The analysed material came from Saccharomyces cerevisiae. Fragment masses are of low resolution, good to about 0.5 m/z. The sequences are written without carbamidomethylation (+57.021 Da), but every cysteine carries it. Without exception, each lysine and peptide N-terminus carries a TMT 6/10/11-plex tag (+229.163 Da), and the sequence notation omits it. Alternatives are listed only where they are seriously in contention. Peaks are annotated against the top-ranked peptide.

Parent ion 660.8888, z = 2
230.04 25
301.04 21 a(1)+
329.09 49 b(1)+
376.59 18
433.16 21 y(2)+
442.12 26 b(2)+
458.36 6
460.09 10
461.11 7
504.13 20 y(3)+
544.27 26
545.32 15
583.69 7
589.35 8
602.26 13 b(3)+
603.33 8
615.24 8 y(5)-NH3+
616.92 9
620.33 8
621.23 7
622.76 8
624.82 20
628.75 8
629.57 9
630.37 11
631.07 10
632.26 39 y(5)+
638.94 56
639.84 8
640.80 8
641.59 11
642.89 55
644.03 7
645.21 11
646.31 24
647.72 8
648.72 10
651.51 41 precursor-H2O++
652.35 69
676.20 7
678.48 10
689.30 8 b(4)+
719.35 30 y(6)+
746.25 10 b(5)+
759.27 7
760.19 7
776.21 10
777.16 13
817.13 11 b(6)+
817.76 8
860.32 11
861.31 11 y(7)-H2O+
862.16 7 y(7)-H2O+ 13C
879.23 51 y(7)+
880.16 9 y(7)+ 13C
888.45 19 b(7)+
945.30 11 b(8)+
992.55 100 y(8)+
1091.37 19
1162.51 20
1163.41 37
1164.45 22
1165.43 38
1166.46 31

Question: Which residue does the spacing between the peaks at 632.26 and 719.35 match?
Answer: Observed difference: 87.09. Matching residue: serine (S). Residue mass: 87.03.

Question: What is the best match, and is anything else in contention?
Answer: VICSGAAGK
Chance of being right: 0.99
Could also be: n/a

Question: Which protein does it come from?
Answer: Pre-mRNA-processing factor 17 (CDC40, P40968), residues 442 to 450.

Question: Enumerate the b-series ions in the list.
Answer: b1, b2, b3, b4, b5, b6, b7 and b8.